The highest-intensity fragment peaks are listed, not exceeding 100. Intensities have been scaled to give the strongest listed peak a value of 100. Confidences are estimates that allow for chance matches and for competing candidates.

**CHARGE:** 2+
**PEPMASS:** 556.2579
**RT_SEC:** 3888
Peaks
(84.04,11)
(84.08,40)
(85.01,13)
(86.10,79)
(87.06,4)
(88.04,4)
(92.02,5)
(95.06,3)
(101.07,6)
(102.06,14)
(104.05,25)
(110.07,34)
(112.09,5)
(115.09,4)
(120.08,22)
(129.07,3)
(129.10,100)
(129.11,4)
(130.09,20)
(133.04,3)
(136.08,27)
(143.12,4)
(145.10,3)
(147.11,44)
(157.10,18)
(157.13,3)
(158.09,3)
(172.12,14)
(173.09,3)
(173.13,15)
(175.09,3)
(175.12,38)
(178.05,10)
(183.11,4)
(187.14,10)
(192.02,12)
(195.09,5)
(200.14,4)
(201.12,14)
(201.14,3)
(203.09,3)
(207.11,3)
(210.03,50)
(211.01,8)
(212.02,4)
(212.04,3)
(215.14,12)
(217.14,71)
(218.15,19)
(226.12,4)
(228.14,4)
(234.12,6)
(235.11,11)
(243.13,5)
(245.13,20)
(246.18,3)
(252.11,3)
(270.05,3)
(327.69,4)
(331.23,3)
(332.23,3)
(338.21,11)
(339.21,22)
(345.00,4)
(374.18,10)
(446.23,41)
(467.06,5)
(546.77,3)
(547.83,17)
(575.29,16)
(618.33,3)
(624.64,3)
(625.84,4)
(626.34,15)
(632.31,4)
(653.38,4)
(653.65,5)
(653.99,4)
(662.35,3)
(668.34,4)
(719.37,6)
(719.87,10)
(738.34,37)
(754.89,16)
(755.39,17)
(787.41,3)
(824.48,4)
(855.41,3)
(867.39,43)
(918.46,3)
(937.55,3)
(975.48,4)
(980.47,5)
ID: MLEYEPSSR [near certain, 99%]
Formula: C47H74N12O17S | Theoretical neutral mass: 1110.5016 Da | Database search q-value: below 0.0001
Peaks accounted for: 84.04 imm(E-H2O); 86.10 imm(L/I); 102.06 imm(E); 104.05 imm(M); 112.09 imm(R-NH3); 136.08 imm(Y); 158.09 y1-NH3+; 175.12 y1+; 217.14 a2+; 245.13 b2+; 374.18 b3+; 446.23 y4+; 575.29 y5+; 738.34 y6+; 867.39 y7+; 980.47 y8+

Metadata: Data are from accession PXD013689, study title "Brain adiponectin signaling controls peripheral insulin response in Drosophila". In terms of species, the sample is from Drosophila melanogaster. Conditions of this sample: material: whole larvae lysate; extract: anti-Myc immunoprecipitation. Digestion enzyme: trypsin. Recorded on Q Exactive.